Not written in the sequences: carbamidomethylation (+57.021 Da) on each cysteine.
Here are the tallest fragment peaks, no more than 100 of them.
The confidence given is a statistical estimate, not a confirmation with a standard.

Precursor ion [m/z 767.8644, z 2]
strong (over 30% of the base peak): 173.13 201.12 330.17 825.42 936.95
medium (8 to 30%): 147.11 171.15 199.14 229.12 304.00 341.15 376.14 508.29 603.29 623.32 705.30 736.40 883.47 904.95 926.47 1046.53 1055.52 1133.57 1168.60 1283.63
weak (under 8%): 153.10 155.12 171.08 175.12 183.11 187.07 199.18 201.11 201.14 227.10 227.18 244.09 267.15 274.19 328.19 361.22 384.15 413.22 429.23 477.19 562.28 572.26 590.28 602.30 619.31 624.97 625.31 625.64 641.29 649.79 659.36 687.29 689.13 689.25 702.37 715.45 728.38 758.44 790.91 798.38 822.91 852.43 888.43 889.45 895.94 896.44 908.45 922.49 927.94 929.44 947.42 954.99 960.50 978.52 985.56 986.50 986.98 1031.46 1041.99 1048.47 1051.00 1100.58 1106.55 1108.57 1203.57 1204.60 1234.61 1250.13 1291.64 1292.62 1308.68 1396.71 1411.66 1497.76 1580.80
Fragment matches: y1+ = 175.12, y2+ = 274.19, y3+ = 361.22, y4+ = 508.29, y5+ = 623.32, y6+ = 736.40, y7+ = 883.47, y8+ = 1046.53, y9+ = 1133.57, y10+ = 1234.61, y11+ = 1291.64, b3+ = 244.09, b5-H2O+ = 384.15
Putative peptide: GGEGTSYFLDFSVR
Estimated confidence: 90%
Close rivals: none
Modifications: none; Elemental formula: C69H99N17O23; Precursor mass error: +2.8 ppm; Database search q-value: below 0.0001; Order taken from the database: G1-E3
Apparently also in the isolation window: TVEVPMM(+15.99)TLDLETPYFRDK [z=3] - y1+ = 147.11, b2+ = 201.12, b3+ = 330.17, b4+ = 429.23, y6+ = 825.42, y7+ = 926.47, y8+ = 1055.52, y9+ = 1168.60, y10+ = 1283.63, y11+ = 1396.71, y12+ = 1497.76

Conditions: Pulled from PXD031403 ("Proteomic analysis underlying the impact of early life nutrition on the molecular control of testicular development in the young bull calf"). The sample material stems from Bos taurus. The sample: material: testes parenchyma. Peptides were produced with trypsin as the protease. Mass spectrometer Q Exactive, fragmentation HCD.